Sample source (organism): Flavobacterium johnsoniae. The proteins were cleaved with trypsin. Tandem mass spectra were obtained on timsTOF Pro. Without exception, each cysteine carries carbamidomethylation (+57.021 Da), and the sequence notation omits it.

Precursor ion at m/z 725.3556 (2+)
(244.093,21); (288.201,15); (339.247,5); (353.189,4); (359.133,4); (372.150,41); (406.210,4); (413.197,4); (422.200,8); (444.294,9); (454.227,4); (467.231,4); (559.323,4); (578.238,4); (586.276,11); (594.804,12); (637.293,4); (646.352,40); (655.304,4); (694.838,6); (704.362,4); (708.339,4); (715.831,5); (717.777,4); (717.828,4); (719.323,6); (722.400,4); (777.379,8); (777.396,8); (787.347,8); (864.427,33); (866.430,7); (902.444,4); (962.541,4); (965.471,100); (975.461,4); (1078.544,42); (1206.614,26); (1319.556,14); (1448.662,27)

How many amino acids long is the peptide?
The peptide has 13 residues.

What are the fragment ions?
288.201 is y2; 444.294 is y4; 559.323 is y5; 646.352 is y6; 777.396 is y7; 864.427 is y8; 965.471 is y9; 1078.544 is y10; 1206.614 is y11; 244.093 is b2; 372.150 is b3; 586.276 is b5; 594.804 is y11-H2O 2+; 467.231 is b4-H2O; 655.304 is b6-H2O

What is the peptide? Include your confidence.
DQQITSMSDGVIR
ID confidence: secure